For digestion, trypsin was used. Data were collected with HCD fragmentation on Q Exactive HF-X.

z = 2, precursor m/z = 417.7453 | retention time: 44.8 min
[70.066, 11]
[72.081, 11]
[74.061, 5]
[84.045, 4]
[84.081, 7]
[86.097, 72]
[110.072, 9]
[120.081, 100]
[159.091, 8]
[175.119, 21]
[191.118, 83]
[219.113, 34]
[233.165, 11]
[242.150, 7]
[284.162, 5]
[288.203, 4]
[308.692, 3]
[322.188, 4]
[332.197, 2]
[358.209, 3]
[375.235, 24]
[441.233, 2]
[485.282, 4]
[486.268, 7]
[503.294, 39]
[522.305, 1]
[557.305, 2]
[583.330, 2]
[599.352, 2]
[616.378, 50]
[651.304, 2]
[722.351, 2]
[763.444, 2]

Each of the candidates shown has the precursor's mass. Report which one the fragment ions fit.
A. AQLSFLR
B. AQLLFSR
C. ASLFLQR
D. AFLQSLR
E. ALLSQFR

Choice D, AFLQSLR.

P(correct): 99%
Fragment ions:
- 175.119: y1
- 288.203: y2
- 375.235: y3
- 503.294: y4
- 616.378: y5
- 308.692: y5(2+)
- 763.444: y6
- 219.113: b2
- 332.197: b3
- 358.209: y3-NH3
- 485.282: y4-H2O
- 486.268: y4-NH3
- 599.352: y5-NH3
- 191.118: a2
- 242.150: int(LQ)
- 84.045: imm Q-NH3
- 86.097: imm L/I
- 120.081: imm F